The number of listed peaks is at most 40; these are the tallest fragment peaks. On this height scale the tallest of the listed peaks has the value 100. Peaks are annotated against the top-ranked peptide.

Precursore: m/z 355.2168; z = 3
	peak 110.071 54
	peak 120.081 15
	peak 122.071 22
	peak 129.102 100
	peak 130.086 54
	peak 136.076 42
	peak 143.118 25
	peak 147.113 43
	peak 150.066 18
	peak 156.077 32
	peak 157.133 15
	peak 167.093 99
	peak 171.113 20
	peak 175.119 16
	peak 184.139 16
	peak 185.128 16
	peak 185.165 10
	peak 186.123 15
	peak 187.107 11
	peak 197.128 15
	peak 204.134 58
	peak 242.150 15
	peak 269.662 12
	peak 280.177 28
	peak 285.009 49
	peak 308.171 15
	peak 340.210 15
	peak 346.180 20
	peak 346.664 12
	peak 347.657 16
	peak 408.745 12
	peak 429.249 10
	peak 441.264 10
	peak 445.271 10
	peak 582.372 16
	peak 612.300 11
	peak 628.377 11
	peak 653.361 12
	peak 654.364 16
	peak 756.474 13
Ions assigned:
- 147.11: y1 +K
- 756.47: y7
- 308.17: b2 +H(cam)I
- 408.75: b7++
- 129.10: y1-H2O
- 130.09: y1-NH3
- 167.09: a1
- 280.18: a2
- 110.07: immonium H
Putative peptide: H(cam)IAIRPATK 0.30 or (cam)-HIAIRPATK 0.10
Same sequence; the site is what is uncertain.
Observed mass: 1062.629 Da

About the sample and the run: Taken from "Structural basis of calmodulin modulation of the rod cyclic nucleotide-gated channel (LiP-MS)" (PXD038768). Sample organism: Bos taurus. Limited proteolysis coupled to mass spectrometry (LiP-MS) was used to map structural changes in the rod cyclic nucleotide-gated channel when it binds calmodulin, directly in native bovine rod outer segment membranes. Membrane suspensions were incubated with increasing amounts of calmodulin (0-3 ug) and briefly digested with proteinase K (LiP), or mock-treated with water as trypsin-only controls, in quadruplicates. The sample: material: rod outer segment membranes. The proteins were cleaved with trypsin. Fragmentation: HCD; instrument: Orbitrap Exploris 480.